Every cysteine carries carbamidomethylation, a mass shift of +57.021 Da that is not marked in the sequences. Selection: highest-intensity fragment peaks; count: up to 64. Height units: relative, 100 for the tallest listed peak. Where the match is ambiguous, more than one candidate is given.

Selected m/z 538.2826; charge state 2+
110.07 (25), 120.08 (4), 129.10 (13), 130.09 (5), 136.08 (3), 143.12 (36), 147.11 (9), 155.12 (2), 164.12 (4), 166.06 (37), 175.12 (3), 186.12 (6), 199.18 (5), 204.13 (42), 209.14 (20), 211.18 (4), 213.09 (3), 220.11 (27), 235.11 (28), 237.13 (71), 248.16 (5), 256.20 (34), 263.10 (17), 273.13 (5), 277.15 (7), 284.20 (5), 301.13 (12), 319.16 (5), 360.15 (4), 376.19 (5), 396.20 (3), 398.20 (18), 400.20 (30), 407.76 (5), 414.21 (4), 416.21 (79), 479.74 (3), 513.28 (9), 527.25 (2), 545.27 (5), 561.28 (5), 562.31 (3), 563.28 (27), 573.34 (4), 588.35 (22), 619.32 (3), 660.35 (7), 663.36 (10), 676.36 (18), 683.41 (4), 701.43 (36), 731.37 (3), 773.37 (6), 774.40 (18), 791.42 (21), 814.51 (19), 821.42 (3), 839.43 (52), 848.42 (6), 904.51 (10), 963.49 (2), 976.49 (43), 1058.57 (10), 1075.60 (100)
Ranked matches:
#1 VHYLFPDGK - 99%
Formula: C52H74N12O13
Calculated monoisotopic mass: 1074.5498 Da
Precursor error: +0.8 ppm
Bonds covered: 8 of 8
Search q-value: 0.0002
Residues whose order the peaks leave open: none
Fragment matches: H immonium at 110.07 | F immonium at 120.08 | y1-H2O+ at 129.10 | y1-NH3+ at 130.09 | Y immonium at 136.08 | y1+ at 147.11 | y2-H2O+ at 186.12 | y2+ at 204.13 | a2+ at 209.14 | int PD at 213.09 | b2+ at 237.13 | int HY-CO at 273.13 | int YL at 277.15 | int HY at 301.13 | y3+ at 319.16 | int FPD at 360.15 | y4-H2O+ at 398.20 | b3+ at 400.20 | int HYL at 414.21 | y4+ at 416.21 | y8-H2O++ at 479.74 | b4+ at 513.28 | y5-H2O+ at 545.27 | int HYLF at 561.28 | y5+ at 563.28 | b5+ at 660.35 | y6+ at 676.36 | y7-H2O+ at 821.42 | y7+ at 839.43 | y8+ at 976.49

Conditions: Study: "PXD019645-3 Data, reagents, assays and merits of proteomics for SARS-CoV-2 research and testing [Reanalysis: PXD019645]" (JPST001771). Experimental condition: material: cells. enzyme=trypsin. Instrument | Orbitrap Fusion Lumos.